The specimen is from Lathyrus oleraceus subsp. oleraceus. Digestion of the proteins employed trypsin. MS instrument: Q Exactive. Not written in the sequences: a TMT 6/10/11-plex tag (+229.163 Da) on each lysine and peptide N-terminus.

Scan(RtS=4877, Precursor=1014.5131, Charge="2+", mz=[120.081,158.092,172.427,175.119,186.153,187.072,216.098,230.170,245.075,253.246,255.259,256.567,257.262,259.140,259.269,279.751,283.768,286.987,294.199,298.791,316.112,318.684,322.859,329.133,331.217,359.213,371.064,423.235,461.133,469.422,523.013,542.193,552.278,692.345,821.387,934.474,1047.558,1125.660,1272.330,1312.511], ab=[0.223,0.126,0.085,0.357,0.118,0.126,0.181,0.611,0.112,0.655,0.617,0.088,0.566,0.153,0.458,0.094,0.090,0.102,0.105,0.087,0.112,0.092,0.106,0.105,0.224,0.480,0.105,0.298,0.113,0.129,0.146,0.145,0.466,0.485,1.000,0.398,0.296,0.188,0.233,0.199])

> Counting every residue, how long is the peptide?
Residues: 15.

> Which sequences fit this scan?
EFGEELLSQVDEFTR
Estimated confidence: 99%

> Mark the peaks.
- imm F, 120.081
- y1-NH3, 158.092
- y1, 175.119
- GE internal, 187.072
- SQ internal, 216.098
- whole tag, 230.170
- DE internal, 245.075
- y2-NH3, 259.140
- GEE internal, 316.112
- a1, 331.217
- b1, 359.213
- y3, 423.235
- y4, 552.278
- b4, 692.345
- b5, 821.387
- b6, 934.474
- b7, 1047.558

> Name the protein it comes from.
glutathione transferase (KIW84_061882, A0A9D4W5S9, Pisum sativum), residues 117 to 131.